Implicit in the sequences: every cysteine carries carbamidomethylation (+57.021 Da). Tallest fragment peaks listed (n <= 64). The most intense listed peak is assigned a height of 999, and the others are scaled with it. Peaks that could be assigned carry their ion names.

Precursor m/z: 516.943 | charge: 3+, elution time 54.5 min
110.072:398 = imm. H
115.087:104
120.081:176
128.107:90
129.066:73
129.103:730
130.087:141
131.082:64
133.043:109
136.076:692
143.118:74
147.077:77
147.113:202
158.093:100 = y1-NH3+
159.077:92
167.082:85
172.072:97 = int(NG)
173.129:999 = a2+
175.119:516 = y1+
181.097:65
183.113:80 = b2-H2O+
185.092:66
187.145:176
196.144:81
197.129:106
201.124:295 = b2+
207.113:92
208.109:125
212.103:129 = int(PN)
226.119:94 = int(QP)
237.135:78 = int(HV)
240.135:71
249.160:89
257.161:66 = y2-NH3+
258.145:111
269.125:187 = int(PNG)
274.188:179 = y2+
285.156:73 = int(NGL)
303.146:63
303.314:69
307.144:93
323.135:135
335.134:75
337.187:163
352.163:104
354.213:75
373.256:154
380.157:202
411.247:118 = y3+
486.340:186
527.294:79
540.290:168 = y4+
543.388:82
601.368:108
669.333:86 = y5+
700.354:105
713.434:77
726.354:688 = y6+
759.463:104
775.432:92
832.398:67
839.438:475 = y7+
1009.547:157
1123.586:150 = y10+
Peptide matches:
  TVQPNGLLGEEHVR [almost certain, 99%]
Modified residues: none
Molecular formula: C66H109N21O22
Theoretical neutral mass: 1547.8056 Da
Matched intensity: 46%
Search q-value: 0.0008
Organism: Mus musculus
Stretches of unproven order: T1-V2, Q3-P4, N5-L7

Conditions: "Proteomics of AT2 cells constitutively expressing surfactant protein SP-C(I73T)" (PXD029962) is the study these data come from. Sample origin: Mus musculus. AT2 cells isolated, proteins extracted by MPLEx, reduced, alkylated, trypsin digested, C18 desalted; nanoLC (70 cm C18) on Q Exactive HF-X, data-dependent HCD, label-free. Sample details: strain: C57BL/6J; material: isolated lung alveolar type 2 cells; genotype: Sftpc I73T knock-in with Emc3 deletion in AT2 cells (I73T/CreERT;Emc3 flox/flox). Proteins were cut into peptides with trypsin. The data were collected using HCD fragmentation.